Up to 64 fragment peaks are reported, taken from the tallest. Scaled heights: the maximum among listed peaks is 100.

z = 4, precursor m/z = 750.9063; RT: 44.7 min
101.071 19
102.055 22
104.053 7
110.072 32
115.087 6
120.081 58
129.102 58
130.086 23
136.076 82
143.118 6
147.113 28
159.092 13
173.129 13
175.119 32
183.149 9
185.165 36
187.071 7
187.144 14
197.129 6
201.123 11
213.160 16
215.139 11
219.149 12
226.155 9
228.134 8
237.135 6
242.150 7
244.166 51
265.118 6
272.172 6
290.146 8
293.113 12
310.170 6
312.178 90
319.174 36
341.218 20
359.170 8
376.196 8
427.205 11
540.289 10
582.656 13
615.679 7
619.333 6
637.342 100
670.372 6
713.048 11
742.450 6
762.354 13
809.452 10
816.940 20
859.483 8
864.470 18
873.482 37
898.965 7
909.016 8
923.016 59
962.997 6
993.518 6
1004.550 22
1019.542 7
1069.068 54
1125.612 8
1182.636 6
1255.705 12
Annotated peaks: 175.119 y1+, 312.178 y2+, 427.205 y3+, 540.289 y4+, 637.342 y5+, 319.174 y5++, 376.196 y6++, 864.470 y7+, 993.518 y8+, 213.160 b2+, 341.218 b3+, 816.940 b14++, 873.482 b15++, 582.656 b15+++, 923.016 b16++, 615.679 b16+++, 1004.550 b17++, 1069.068 b18++, 713.048 b18+++, 1125.612 b19++, 1182.636 b20++, 619.333 y5-H2O+, 310.170 y5-H2O++, 185.165 a2+, 187.071 EG internal, 228.134 LN internal, 242.150 LQ internal, 265.118 YE-CO internal, 293.113 YE internal, 101.071 imm(Q), 102.055 imm(E), 110.072 imm(H), 136.076 imm(Y)
First choice: VLQIEKEGAIHREELVYELNPLDHR (prob. 0.99)
Mods: none
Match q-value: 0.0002
Residues whose order the peaks leave open: V1-L2, I4-E14

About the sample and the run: Species in the dataset: Homo sapiens and Mycobacterium tuberculosis H37Rv. Proof-of-concept study testing whether pulmonary tuberculosis can be diagnosed from exhaled breath condensate (EBC) by detecting Mycobacterium tuberculosis lipids, lipoarabinomannan and proteins. Label-free proteomics compared individual EBCs from smear-positive adult TB patients and culture- or smear-positive children with healthy adults, healthy children and adults with bacterial pneumonia, and followed some children during anti-TB treatment. Sample conditions: material: exhaled breath condensate; extract: total protein, trypsin digest. Digestion of the proteins employed trypsin. Spectra from Q Exactive HF-X.